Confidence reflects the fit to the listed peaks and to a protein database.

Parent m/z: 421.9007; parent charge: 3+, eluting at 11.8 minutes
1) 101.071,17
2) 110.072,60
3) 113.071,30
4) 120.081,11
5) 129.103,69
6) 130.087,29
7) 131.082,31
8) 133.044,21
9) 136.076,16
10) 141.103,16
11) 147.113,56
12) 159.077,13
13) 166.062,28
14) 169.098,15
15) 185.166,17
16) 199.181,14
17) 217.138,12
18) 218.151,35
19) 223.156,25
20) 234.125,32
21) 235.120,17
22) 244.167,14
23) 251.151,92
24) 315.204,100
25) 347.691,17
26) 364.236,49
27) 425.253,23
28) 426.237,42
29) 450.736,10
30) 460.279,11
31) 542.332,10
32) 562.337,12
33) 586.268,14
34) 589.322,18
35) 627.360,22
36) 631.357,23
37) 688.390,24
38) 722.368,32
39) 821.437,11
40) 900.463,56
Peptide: ILHPTC[Carbamidomethyl]VQPAK - 0.90; or IHLPTC[Carbamidomethyl]VQPAK - 0.10
Monoisotopic mass: 1262.6805 Da; Precursor error: -0.2 ppm; Bonds covered: 7 of 10; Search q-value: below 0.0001; Neutral mass: 1262.680 Da; Residues whose order the peaks leave open: I1-H3, P4-T5
Assignments (best match):
- 101.07: imm(Q)
- 110.07: imm(H)
- 129.10: y1-H2O
- 130.09: y1-NH3
- 133.04: imm(C(cam))
- 141.10: internal PA-CO
- 147.11: y1
- 169.10: internal PA
- 199.18: a2
- 218.15: y2
- 223.16: internal LH-CO
- 235.12: internal HP
- 251.15: internal LH
- 315.20: y3
- 364.24: b3
- 425.25: y4-H2O
- 426.24: y4-NH3
- 450.74: y8++
- 542.33: y5
- 562.34: b5
- 586.27: internal PTC[Carbamidomethyl]VQ
- 722.37: b6
- 821.44: b7
- 900.46: y8

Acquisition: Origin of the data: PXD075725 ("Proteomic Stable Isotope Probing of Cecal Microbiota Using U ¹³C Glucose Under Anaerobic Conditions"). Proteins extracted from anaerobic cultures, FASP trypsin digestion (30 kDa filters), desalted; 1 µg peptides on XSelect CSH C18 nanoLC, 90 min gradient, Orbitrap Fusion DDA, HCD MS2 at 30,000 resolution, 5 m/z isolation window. Conditions of this sample: organism: mouse cecal microbiota; treatment: 100% U-13C glucose labelling; medium: deoxygenated M9 medium with 0.3 g/L sodium thioglycolate; setting: anaerobic incubation. Digestion of the proteins employed trypsin. Data were collected with HCD fragmentation on Orbitrap Fusion Lumos.